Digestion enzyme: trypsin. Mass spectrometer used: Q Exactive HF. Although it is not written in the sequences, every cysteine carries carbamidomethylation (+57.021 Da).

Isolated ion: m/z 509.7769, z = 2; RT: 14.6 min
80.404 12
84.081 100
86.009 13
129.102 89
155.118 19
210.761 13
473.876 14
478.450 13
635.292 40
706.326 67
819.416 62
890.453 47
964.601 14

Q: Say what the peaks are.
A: 635.292 (y5); 706.326 (y6 +A); 819.416 (y7 +I); 890.453 (y8 +A); 84.081 (immonium K-NH3)

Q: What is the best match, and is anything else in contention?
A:
#1 KAIASNMQR, probability 0.99